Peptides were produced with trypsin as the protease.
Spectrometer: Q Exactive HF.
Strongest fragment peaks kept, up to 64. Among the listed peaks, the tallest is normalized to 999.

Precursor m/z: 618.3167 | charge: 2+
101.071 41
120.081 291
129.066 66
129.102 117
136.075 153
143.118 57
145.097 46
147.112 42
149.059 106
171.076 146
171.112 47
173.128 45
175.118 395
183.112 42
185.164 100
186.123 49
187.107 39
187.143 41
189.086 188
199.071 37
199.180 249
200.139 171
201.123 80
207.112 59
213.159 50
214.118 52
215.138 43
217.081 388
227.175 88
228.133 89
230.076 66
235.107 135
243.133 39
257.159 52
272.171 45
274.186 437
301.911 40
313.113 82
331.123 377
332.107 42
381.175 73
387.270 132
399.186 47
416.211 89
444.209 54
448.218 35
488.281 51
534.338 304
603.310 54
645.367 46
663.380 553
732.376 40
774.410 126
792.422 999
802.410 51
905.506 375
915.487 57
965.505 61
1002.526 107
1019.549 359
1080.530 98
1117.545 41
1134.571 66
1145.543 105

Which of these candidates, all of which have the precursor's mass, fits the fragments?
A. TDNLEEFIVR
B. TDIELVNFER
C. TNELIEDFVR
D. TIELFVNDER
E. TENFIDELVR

Answer: A
Matched b and y ions: 12 for A, 4 for B, 3 for C, 3 for D and 4 for E.

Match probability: 99%
Assigned peaks:
mz,ion
120.081,Imm-F
175.118,y1
185.164,IV-CO internal
189.086,a2
199.071,b2-H2O
200.139,NL-CO internal
213.159,IV internal
215.138,LE-CO internal
217.081,b2
228.133,NL internal
230.076,DN internal
243.133,LE internal
257.159,y2-NH3
274.186,y2
313.113,b3-H2O
331.123,b3
387.270,y3
416.211,a4
444.209,b4
534.338,y4
645.367,y5-H2O
663.380,y5
774.410,y6-H2O
792.422,y6
905.506,y7
1002.526,y8-NH3
1019.549,y8
1117.545,y9-NH3
1134.571,y9